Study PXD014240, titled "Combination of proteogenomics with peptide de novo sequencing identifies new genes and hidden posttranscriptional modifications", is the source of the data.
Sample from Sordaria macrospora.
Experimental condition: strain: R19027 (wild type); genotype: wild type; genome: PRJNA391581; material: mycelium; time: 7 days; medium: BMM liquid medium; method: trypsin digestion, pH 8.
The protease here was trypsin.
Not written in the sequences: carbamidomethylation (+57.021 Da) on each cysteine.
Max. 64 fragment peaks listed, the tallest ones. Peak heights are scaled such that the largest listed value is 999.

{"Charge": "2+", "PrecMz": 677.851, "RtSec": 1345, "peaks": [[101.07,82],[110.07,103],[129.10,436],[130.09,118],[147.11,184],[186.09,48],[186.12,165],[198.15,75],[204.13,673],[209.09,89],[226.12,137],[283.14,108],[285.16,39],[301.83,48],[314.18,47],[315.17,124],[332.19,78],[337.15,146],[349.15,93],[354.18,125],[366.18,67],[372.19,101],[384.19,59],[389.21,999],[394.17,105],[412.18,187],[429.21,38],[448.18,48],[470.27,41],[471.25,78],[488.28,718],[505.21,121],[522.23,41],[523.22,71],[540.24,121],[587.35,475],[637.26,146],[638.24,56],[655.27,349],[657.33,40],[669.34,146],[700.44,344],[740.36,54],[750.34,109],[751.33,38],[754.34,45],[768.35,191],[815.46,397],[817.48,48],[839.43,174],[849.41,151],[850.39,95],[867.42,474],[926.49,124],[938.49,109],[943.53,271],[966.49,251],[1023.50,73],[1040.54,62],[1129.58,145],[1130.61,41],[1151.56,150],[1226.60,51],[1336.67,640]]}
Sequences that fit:
* KD(-h2o)GEQDLVVGQGK | 0.90
Mods: dehydration on D2
Molecular formula: C57H95N17O21
Monoisotopic mass: 1353.6888 Da
Matched intensity: 83%
Bonds covered: 12 of 12
Protein's organism: Sordaria macrospora
What each peak is: 129.10 y1-H2O, 130.09 y1-NH3, 147.11 y1, 186.09 int. GQ, 186.12 y2-H2O, 204.13 y2, 209.09 b2-NH3, 226.12 b2, 283.14 b3, 285.16 int. VGQ, 314.18 y3-H2O, 315.17 y3-NH3, 332.19 y3, 372.19 y4-NH3, 384.19 a4, 389.21 y4, 394.17 b4-H2O, 412.18 b4, 471.25 y5-NH3, 488.28 y5, 522.23 b5-H2O, 523.22 b5-NH3, 540.24 b5, 587.35 y6, 637.26 b6-H2O, 638.24 b6-NH3, 655.27 b6, 669.34 p-NH3^2+, 700.44 y7, 740.36 a7, 750.34 b7-H2O, 751.33 b7-NH3, 768.35 b7, 815.46 y8, 839.43 a8, 849.41 b8-H2O, 850.39 b8-NH3, 867.42 b8, 926.49 y9-NH3, 938.49 a9, 943.53 y9, 966.49 b9, 1023.50 b10, 1129.58 y11, 1151.56 b11, 1226.60 y12